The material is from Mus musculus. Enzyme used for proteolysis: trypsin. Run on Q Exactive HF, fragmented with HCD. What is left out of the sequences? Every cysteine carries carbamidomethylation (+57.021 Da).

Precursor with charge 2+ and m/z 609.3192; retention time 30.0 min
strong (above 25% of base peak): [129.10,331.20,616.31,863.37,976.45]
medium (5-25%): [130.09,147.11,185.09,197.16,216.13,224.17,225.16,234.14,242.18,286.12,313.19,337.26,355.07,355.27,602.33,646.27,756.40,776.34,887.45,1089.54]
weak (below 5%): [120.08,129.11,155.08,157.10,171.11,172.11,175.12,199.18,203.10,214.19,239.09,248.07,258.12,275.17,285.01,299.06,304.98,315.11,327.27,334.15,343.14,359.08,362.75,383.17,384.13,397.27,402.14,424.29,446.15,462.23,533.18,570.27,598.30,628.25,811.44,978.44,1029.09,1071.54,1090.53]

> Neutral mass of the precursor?
Subtract 1.00728 from the m/z and multiply the result by 2: 1216.624 Da.

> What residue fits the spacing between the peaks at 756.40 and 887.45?
The interval measures 131.05 and matches methionine (M), residue mass 131.04.

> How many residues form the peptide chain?
Residue count: 11.

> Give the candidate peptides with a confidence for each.
KLISCPGMPSK
Est. probability: 0.99

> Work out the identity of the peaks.
147.11 = y(1), 234.14 = y(2), 331.20 = y(3), 462.23 = y(4), 616.31 = y(6), 776.34 = y(7), 863.37 = y(8), 976.45 = y(9), 1089.54 = y(10), 242.18 = b(2), 355.27 = b(3), 602.33 = b(5), 756.40 = b(7), 887.45 = b(8), 129.10 = y(1)-H2O, 130.09 = y(1)-NH3, 216.13 = y(2)-H2O, 313.19 = y(3)-H2O, 598.30 = y(6)-H2O, 224.17 = b(2)-H2O, 225.16 = b(2)-NH3, 337.26 = b(3)-H2O, 424.29 = b(4)-H2O, 214.19 = a(2), 327.27 = a(3), 155.08 = internal PG, 157.10 = internal PS-CO, 185.09 = internal PS, 248.07 = internal SC, 286.12 = internal PGM, 315.11 = internal CPG, 402.14 = internal SCPG, 446.15 = internal CPGM

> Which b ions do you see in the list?
b2, b3, b5, b7 and b8.